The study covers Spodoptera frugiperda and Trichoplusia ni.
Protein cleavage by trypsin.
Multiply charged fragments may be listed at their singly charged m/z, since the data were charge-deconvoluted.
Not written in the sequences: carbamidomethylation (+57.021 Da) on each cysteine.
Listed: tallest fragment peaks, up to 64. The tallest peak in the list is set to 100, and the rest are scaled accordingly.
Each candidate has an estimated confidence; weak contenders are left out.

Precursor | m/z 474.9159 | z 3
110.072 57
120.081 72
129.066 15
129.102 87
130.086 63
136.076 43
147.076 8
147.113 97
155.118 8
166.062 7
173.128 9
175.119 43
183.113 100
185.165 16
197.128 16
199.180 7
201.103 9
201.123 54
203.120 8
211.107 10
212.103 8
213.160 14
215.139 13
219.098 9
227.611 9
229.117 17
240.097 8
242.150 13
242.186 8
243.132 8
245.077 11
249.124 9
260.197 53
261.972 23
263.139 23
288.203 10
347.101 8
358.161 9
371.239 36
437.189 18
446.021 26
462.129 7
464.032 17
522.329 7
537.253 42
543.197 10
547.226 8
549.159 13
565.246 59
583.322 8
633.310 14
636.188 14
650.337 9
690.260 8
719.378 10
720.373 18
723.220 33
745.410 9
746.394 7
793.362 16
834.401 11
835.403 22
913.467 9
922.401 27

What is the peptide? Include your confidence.
- (fo)-HRDQLDELQLK [85%]

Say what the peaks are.
y1	147.113
y2	260.197
y6	745.410
b1	166.062
b3	437.189
b3^2+	219.098
b4	565.246
b6	793.362
b7	922.401
y1-H2O	129.102
y1-NH3	130.086
y2-H2O	242.186
a4	537.253
internal LDE	358.161
imm. H	110.072

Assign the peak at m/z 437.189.
The ion b3 gives the peak at m/z 437.189; it corresponds to the first 3 residues (HRD), charge 1+.